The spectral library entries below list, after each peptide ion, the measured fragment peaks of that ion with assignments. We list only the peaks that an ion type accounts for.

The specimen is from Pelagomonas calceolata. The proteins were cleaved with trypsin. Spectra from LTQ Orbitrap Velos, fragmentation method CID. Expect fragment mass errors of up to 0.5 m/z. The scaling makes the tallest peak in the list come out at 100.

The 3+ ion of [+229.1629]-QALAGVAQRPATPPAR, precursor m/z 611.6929
709.38 [100] y7
697.66 [78] b12^2+
738.69 [74] y15^2+
562.99 [70] b9^2+
830.01 [49] b15^2+
670.43 [41] b5
710.36 [41] y7 isotope
646.64 [35] y13^2+
440.25 [35] y4
769.47 [28] b6
358.30 [27] b1
542.36 [27] b3
794.53 [21] b14^2+
702.87 [17] y14^2+
671.40 [15] b5 isotope
541.27 [15] y5
429.22 [15] b2
423.21 [13] y4-NH3
543.29 [10] b3 isotope
770.47 [9] b6 isotope
968.50 [7] b8
330.29 [7] a1
Match probability: 99%

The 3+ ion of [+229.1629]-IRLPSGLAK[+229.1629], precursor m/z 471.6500
447.34 [100] y2
376.32 [57] y1
595.49 [44] b3-NH3
617.54 [27] y4
448.30 [18] y2 isotope
596.45 [16] b3-NH3 isotope
377.20 [15] y1 isotope
343.26 [14] b1
560.54 [13] y3
704.52 [10] y5
Match probability: 99%

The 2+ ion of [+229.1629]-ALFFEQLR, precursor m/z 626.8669
561.43 [100] b3
837.58 [91] b5
965.67 [81] b6
839.56 [76] y6
708.48 [76] b4
416.28 [72] y3
545.16 [67] y4
414.31 [64] b2
952.65 [63] y7
838.57 [61] b5 isotope
301.19 [54] b1
692.43 [44] y5
709.52 [43] b4 isotope
966.64 [35] b6 isotope
1078.67 [29] b7
562.41 [27] b3 isotope
953.68 [26] y7 isotope
273.17 [25] a1 or y4^2+
840.51 [24] y6 isotope
693.52 [22] y5 isotope
533.53 [22] a3
1079.78 [21] b7 isotope
948.69 [18] b6-NH3
Match probability: 99%

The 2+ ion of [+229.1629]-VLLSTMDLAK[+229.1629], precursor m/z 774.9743
560.40 [100] y3
994.65 [74] y7
989.64 [69] b7
442.35 [58] b2
376.25 [55] y1
329.18 [50] b1
555.46 [50] b3
990.65 [44] b7 isotope
1220.84 [41] y9
447.33 [39] y2
907.52 [37] y6
1107.74 [33] y8
642.51 [31] b4
675.49 [29] y4
995.68 [25] y7 isotope
1173.71 [23] b9
301.20 [23] a1
561.43 [22] y3 isotope
806.57 [21] y5
1221.90 [20] y9 isotope
725.57 [17] b5-H2O
1102.70 [15] b8
1108.76 [15] y8 isotope
874.51 [14] b6
643.47 [13] b4 isotope
1174.68 [13] b9 isotope
443.33 [12] b2 isotope
676.44 [12] y4 isotope
908.55 [12] y6 isotope
556.38 [12] b3 isotope
Match probability: 99%